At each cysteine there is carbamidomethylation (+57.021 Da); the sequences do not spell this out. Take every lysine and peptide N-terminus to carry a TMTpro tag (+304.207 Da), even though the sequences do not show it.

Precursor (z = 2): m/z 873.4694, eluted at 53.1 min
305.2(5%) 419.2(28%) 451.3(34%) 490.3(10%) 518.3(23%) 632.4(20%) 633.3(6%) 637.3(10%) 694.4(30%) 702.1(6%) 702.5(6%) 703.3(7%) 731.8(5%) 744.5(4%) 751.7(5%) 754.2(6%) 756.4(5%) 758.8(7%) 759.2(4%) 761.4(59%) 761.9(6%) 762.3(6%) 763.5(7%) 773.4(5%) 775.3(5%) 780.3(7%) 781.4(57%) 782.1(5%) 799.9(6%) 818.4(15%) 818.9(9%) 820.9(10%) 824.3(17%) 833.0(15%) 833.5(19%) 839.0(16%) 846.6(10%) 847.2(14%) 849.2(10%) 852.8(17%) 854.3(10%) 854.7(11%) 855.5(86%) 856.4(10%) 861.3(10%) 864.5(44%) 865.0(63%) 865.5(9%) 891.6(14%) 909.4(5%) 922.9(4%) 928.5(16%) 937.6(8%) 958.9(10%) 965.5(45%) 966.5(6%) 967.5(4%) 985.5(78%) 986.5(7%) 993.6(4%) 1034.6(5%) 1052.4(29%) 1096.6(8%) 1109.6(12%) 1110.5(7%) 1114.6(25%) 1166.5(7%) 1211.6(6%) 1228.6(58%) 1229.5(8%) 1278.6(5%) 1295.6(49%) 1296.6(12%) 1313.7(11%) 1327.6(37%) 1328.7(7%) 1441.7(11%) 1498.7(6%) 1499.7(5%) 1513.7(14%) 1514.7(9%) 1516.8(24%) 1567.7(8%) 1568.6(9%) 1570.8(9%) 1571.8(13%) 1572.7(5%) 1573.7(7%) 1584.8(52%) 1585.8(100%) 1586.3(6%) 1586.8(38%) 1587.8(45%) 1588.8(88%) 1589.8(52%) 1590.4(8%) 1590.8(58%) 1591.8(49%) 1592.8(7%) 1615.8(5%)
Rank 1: NVNEGFSGGEK - near certain
Mods: only the fixed ones | Monoisotopic mass: 1744.9241 Da | Precursor error: +0.1 ppm | Cleavages seen: 10 of 10 | Precursor neutral mass: 1744.924 Da | Order taken from the database: none
Peak annotations: 419.2 -> b1 | 451.3 -> y1 | 490.3 -> a2 | 518.3 -> b2 | 632.4 -> b3 | 633.3 -> b3 13C | 637.3 -> y3 | 694.4 -> y4 | 761.4 -> b4 | 763.5 -> y5-H2O | 781.4 -> y5 | 818.4 -> b5 | 864.5 -> parent-H2O^2 | 928.5 -> y6 | 965.5 -> b6 | 966.5 -> b6 13C | 985.5 -> y7 | 986.5 -> y7 13C | 1034.6 -> b7-H2O | 1052.4 -> b7 | 1096.6 -> y8-H2O | 1109.6 -> b8 | 1110.5 -> b8 13C | 1114.6 -> y8 | 1166.5 -> b9 | 1211.6 -> y9-NH3 | 1228.6 -> y9 | 1229.5 -> y9 13C | 1278.6 -> b10-NH3 | 1295.6 -> b10 | 1296.6 -> b10 13C | 1327.6 -> y10 | 1328.7 -> y10 13C

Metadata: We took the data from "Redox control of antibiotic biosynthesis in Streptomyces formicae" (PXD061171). The sample comes from Streptomyces formicae. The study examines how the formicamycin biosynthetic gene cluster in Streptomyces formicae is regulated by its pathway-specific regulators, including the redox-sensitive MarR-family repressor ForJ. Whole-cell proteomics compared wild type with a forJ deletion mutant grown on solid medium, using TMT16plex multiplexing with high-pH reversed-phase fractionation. Experimental condition: material: whole-cell biomass; medium: SFM agar; time: 5 days growth. The sample was digested using trypsin. Spectra were acquired by CID fragmentation; the instrument was Orbitrap Eclipse. Fragment tolerance: 0.5 m/z.